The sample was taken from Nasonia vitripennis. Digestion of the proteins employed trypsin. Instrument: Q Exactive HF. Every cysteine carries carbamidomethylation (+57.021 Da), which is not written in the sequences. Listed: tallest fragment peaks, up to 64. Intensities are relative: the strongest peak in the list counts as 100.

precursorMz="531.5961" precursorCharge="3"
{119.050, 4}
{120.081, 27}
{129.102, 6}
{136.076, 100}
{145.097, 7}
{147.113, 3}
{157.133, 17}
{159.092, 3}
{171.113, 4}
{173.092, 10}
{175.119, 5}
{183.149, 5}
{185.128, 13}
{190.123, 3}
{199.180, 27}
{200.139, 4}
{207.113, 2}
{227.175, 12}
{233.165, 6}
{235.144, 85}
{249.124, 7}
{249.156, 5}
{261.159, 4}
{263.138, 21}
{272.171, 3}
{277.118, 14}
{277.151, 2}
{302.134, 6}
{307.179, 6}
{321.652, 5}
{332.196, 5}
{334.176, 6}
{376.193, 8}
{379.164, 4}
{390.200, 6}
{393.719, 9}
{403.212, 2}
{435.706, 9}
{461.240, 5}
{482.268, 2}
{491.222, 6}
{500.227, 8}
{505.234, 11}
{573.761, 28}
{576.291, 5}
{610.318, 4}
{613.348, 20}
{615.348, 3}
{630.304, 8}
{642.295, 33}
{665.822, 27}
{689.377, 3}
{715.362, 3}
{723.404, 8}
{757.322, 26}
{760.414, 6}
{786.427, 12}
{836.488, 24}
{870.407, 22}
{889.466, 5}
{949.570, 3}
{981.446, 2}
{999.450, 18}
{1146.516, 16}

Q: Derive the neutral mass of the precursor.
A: The value is 1591.766 Da, the product of (m/z − 1.00728) and 3.

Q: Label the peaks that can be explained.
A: 120.081 = Imm-F, 136.076 = Imm-Y, 157.133 = AL-CO internal, 171.113 = VA internal, 175.119 = y(1), 185.128 = AL internal, 233.165 = LF-CO internal, 235.144 = a(2), 249.124 = FE-CO internal, 261.159 = LF internal, 263.138 = b(2), 277.118 = FE internal, 321.652 = y(5)++, 332.196 = ALF internal, 334.176 = b(3), 376.193 = y(3), 379.164 = y(6)++, 390.200 = LFE internal, 435.706 = y(7)++, 461.240 = ALFE internal, 491.222 = y(8)-H2O++, 500.227 = y(8)++, 505.234 = y(4), 573.761 = y(9)++, 630.304 = y(10)++, 642.295 = y(5), 665.822 = y(11)++, 715.362 = y(12)++, 757.322 = y(6), 870.407 = y(7), 981.446 = y(8)-H2O, 999.450 = y(8), 1146.516 = y(9)

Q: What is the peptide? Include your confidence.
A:
1. YVALFELDHENSR (almost certain, 99%)

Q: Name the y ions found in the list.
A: y1, y3, y4, y5, y6, y7, y8, y9, y10, y11 and y12.

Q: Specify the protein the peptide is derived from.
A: Short-chain dehydrogenase (A0A7M7IYT6), residues 81 to 93 (other genes whose proteins hold it: 3).

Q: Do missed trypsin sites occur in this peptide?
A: No, none.